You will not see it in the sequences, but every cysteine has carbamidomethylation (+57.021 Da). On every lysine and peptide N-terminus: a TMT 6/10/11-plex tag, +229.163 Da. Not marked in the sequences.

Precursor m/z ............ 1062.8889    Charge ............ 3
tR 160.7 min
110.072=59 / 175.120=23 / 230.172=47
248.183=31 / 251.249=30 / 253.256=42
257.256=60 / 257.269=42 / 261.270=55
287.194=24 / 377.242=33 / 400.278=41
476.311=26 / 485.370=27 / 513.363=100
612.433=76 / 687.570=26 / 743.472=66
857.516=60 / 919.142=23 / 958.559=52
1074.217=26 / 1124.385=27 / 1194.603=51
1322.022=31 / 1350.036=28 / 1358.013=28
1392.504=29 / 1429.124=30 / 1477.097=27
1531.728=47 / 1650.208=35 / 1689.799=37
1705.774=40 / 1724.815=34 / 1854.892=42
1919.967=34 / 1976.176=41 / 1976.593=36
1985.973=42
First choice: GIIVMNTPGGNTLSAAEHTCTLICALSR
How sure: 0.90
Formula: C131[13C]4H229N38[15N]O43S3; Calculated monoisotopic mass: 3185.6198 Da; Intensity explained: 41%
Marked peaks:
110.072=59 immonium H / 175.120=23 y1 / 230.172=47 intact tag
248.183=31 ? / 251.249=30 ? / 253.256=42 ?
257.256=60 ? / 257.269=42 ? / 261.270=55 ?
287.194=24 b1 / 377.242=33 ? / 400.278=41 b2
476.311=26 ? / 485.370=27 a3 / 513.363=100 b3
612.433=76 b4 / 687.570=26 ? / 743.472=66 b5
857.516=60 b6 / 919.142=23 ? / 958.559=52 b7
1074.217=26 ? / 1124.385=27 ? / 1194.603=51 y10
1322.022=31 ? / 1350.036=28 ? / 1358.013=28 ?
1392.504=29 ? / 1429.124=30 ? / 1477.097=27 ?
1531.728=47 ? / 1650.208=35 ? / 1689.799=37 y15
1705.774=40 ? / 1724.815=34 ? / 1854.892=42 ?
1919.967=34 ? / 1976.176=41 ? / 1976.593=36 ?
1985.973=42 ?

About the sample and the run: Sample species: Mytilus galloprovincialis. Sample conditions: material: oocytes; multiplexed conditions: seawater control, DMSO 1.5 M, ethylene glycol 1.5 M, each cryoprotectant with flash freezing or monitored slow freezing; fraction: 8. Proteolytic enzyme: trypsin. The instrument in this experiment was LTQ Orbitrap Elite.